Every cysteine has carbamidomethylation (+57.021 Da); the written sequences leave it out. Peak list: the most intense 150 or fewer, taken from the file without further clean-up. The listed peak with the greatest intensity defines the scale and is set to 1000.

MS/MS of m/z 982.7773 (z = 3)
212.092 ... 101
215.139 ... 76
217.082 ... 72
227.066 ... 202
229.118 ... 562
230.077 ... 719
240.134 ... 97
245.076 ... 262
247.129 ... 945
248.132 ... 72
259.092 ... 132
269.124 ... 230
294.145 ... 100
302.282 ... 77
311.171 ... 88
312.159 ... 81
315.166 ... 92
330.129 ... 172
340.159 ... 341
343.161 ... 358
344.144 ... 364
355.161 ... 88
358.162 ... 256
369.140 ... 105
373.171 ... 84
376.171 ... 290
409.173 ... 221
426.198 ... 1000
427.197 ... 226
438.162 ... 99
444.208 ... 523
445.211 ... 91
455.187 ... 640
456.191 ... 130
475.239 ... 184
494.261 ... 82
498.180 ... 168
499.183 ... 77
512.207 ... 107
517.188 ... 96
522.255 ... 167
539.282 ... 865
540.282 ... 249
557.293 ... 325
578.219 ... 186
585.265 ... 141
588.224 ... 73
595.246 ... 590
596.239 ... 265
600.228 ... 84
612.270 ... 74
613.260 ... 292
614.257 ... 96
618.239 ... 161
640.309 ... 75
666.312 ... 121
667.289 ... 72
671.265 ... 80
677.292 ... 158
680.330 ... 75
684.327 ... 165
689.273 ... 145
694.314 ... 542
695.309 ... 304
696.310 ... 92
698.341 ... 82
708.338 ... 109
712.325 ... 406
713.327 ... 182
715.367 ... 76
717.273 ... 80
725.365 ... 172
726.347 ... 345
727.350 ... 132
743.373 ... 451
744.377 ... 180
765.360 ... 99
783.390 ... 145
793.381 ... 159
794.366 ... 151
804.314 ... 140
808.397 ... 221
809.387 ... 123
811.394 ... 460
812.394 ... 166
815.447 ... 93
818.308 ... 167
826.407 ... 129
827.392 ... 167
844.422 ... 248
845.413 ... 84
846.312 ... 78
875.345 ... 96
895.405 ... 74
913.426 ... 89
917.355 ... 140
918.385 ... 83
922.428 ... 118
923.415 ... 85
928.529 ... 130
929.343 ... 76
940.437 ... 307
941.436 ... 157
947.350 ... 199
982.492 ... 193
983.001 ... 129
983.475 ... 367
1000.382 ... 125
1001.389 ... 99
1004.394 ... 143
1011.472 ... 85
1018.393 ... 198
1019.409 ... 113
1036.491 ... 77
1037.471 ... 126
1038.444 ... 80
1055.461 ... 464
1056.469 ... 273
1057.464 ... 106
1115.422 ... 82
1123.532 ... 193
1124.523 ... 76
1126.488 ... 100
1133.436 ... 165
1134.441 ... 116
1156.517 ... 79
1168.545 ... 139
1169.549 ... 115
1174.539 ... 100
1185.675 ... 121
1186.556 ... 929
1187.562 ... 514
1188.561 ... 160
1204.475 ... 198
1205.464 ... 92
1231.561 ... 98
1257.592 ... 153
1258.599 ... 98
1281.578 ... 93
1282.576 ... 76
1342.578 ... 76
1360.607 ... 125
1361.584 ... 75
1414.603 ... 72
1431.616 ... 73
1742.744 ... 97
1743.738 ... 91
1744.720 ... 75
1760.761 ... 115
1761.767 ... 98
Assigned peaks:
mz,ion
247.129,y(2)
376.171,y(3)
475.239,y(4)
1186.556,y(12)
1257.592,y(13)
230.077,b(2)
343.161,b(3)
444.208,b(4)
557.293,b(5)
743.373,b(6)
844.422,b(7)
1174.539,b(10)
1231.561,b(11)
1360.607,b(12)
1760.761,b(16)
229.118,y(2)-H2O
358.162,y(3)-H2O
1168.545,y(12)-H2O
426.198,b(4)-H2O
539.282,b(5)-H2O
725.365,b(6)-H2O
726.347,b(6)-NH3
826.407,b(7)-H2O
827.392,b(7)-NH3
1156.517,b(10)-H2O
1342.578,b(12)-H2O
1414.603,b(13)-NH3
1742.744,b(16)-H2O
315.166,a(3)
215.139,int(LT)
217.082,int(ED-CO)
227.066,int(ED-H2O)
245.076,int(ED)
259.092,int(EE)
269.124,int(PGN)
330.129,int(EAE)
340.159,int(APGN)
344.144,int(VED)
355.161,int(EAPG)
373.171,int(DGTV)
455.187,int(PGNAD)
512.207,int(PGNADG)
248.132,y(2) isotope
427.197,b(4)-H2O isotope
445.211,b(4) isotope
456.191,int(PGNAD) isotope
540.282,b(5)-H2O isotope
727.350,b(6)-NH3 isotope
744.377,b(6) isotope
1169.549,y(12)-H2O isotope
1187.562,y(12) isotope
1188.561,y(12) 2nd isotope
1258.599,y(13) isotope
1743.738,b(16)-H2O isotope
1761.767,b(16) isotope
Top hit: DNLTLWTSDQGEAEEAPGNADGTVVEDL
Posterior probability: 0.99
Mods: none | Error: +1.7 ppm | Matched intensity: 51% | Backbone bonds with an ion: 14 of 27 | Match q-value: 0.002 | Order not shown by the fragments: D1-N2, S8-Q10, A13-E15, P17-V24, D27-L28

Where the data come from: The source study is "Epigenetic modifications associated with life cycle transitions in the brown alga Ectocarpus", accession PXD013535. The sample was taken from Ectocarpus siliculosus. Protease: trypsin. For these measurements the instrument was Q Exactive HF-X and fragmentation was done by HCD.